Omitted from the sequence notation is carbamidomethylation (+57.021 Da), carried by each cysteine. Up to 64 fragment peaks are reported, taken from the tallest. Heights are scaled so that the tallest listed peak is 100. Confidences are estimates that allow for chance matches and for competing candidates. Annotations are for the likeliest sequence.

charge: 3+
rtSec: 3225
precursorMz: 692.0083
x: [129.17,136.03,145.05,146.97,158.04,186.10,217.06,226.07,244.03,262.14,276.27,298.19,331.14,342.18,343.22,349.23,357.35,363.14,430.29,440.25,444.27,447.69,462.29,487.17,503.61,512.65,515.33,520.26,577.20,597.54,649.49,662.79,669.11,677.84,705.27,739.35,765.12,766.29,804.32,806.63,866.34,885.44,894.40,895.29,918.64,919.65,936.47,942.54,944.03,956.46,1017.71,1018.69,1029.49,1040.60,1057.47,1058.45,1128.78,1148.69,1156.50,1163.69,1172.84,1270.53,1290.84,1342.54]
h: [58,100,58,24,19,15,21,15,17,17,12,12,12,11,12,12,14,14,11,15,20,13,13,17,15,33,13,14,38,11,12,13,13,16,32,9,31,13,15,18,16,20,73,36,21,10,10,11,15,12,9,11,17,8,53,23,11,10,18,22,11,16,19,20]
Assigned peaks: [(136.03, "immonium Y"), (894.40, "b8"), (129.17, "y1-H2O"), (145.05, "a2"), (1057.47, "b9"), (577.20, "y5"), (895.29, "b8 M+1"), (705.27, "y6"), (765.12, "b7"), (146.97, "y1"), (1058.45, "b9 M+1"), (918.64, "y8"), (444.27, "y4-H2O"), (1156.50, "b10"), (487.17, "b5"), (262.14, "y2"), (866.34, "a8"), (1270.53, "b11"), (226.07, "b3-H2O"), (804.32, "y7"), (520.26, "b9-H2O++"), (447.69, "b8++"), (462.29, "y4"), (766.29, "b7 M+1"), (331.14, "b4"), (349.23, "y3"), (942.54, "y16-H2O++"), (919.65, "y8 M+1")]
Candidates, best first:
1. TAASRYDEYVNVKDLSDK	99%
Modifications: none | Formula: C89H140N24O33 | Calculated monoisotopic mass: 2073.0015 Da | Mass error: +0.8 ppm | Cleavages seen: 13 of 17 | Species: Danio rerio

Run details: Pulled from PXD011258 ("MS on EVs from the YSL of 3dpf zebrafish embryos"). The sample comes from Danio rerio. Peptides were generated by digestion with trypsin. Instrument used: LTQ Orbitrap. Fragmentation used: HCD. The fragment scans are low resolution (about ±0.5 m/z).